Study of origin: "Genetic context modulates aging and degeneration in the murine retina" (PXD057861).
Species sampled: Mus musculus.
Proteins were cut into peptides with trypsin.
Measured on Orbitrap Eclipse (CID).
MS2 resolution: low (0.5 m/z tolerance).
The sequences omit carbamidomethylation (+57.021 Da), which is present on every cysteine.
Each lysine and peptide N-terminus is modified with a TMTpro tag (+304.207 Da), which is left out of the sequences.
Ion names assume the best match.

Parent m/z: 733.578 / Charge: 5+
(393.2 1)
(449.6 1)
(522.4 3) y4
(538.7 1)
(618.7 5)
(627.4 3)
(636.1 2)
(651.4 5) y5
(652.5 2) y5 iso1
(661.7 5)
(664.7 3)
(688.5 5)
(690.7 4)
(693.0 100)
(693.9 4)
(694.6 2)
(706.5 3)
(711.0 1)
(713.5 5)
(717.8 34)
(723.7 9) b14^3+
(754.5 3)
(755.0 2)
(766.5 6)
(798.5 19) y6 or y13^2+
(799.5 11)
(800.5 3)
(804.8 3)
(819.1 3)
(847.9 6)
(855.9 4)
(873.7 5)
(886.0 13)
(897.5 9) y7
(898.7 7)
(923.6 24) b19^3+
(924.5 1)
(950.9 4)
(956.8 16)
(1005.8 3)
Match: LMHPQPEDPAKESVQDENLVFEEFAR (very high)
Chemical formula: C150[13C]14H253N37[15N]4O51S | Calculated monoisotopic mass: 3662.8536 Da | Explained intensity: 21% | Backbone bonds with an ion: 4 of 25 | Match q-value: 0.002 | Protein's organism: Mus musculus | Observed mass: 3662.854 Da | Order taken from the database: L1-V14, Q15-L19, V20-F21, E23-R26